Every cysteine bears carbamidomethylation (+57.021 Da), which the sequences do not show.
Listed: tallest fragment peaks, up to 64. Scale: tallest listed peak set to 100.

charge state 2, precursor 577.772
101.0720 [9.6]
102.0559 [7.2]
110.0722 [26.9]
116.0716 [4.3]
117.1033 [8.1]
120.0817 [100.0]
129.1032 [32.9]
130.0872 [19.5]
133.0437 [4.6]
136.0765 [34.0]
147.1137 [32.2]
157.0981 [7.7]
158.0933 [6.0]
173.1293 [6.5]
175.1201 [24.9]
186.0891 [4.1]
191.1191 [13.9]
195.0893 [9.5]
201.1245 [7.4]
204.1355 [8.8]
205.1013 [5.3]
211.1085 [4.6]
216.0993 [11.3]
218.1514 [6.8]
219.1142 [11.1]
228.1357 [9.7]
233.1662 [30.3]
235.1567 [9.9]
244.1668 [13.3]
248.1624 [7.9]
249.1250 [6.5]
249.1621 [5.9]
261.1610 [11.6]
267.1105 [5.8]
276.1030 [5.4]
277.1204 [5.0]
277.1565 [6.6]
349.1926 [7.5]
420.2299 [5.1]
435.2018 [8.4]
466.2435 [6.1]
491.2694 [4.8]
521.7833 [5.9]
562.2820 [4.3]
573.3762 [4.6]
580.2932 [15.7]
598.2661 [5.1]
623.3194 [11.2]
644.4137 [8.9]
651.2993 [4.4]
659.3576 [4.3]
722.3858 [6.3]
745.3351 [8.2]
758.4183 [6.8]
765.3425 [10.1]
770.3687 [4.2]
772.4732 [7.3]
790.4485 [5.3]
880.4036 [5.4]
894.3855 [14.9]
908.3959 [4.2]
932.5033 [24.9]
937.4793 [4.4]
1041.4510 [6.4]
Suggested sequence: IFENCAAMAK
Match confidence: 99%
Modified residues: only the fixed ones; Formula: C49H79N13O15S2; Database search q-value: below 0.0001; Protein's organism: Candida albicans; Residues the ladder does not order: none
Peak assignments:
101.0720 [9.6] "n/a"
102.0559 [7.2] "imm(E)"
110.0722 [26.9] "n/a"
116.0716 [4.3] "n/a"
117.1033 [8.1] "n/a"
120.0817 [100.0] "imm(F)"
129.1032 [32.9] "y(1)-18"
130.0872 [19.5] "y(1)-17"
133.0437 [4.6] "imm(C(cam))"
136.0765 [34.0] "n/a"
147.1137 [32.2] "y(1)"
157.0981 [7.7] "n/a"
158.0933 [6.0] "n/a"
173.1293 [6.5] "n/a"
175.1201 [24.9] "n/a"
186.0891 [4.1] "n/a"
191.1191 [13.9] "n/a"
195.0893 [9.5] "n/a"
201.1245 [7.4] "y(2)-17"
204.1355 [8.8] "n/a"
205.1013 [5.3] "n/a"
211.1085 [4.6] "n/a"
216.0993 [11.3] "n/a"
218.1514 [6.8] "y(2)"
219.1142 [11.1] "n/a"
228.1357 [9.7] "n/a"
233.1662 [30.3] "a(2)"
235.1567 [9.9] "n/a"
244.1668 [13.3] "n/a"
248.1624 [7.9] "n/a"
249.1250 [6.5] "n/a"
249.1621 [5.9] "n/a"
261.1610 [11.6] "b(2)"
267.1105 [5.8] "n/a"
276.1030 [5.4] "n/a"
277.1204 [5.0] "n/a"
277.1565 [6.6] "n/a"
349.1926 [7.5] "y(3)"
420.2299 [5.1] "y(4)"
435.2018 [8.4] "n/a"
466.2435 [6.1] "n/a"
491.2694 [4.8] "y(5)"
521.7833 [5.9] "n/a"
562.2820 [4.3] "n/a"
573.3762 [4.6] "n/a"
580.2932 [15.7] "n/a"
598.2661 [5.1] "n/a"
623.3194 [11.2] "n/a"
644.4137 [8.9] "n/a"
651.2993 [4.4] "y(6)"
659.3576 [4.3] "n/a"
722.3858 [6.3] "n/a"
745.3351 [8.2] "n/a"
758.4183 [6.8] "n/a"
765.3425 [10.1] "y(7)"
770.3687 [4.2] "n/a"
772.4732 [7.3] "n/a"
790.4485 [5.3] "n/a"
880.4036 [5.4] "n/a"
894.3855 [14.9] "y(8)"
908.3959 [4.2] "n/a"
932.5033 [24.9] "n/a"
937.4793 [4.4] "n/a"
1041.4510 [6.4] "y(9)"

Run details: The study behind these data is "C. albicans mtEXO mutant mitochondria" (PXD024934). Sampled organism(s): Candida albicans. Sample conditions: material: isolated mitochondria; extract: FASP trypsin digest. Proteolysis: trypsin. Precursors were fragmented using HCD; instrument: LTQ Orbitrap Elite.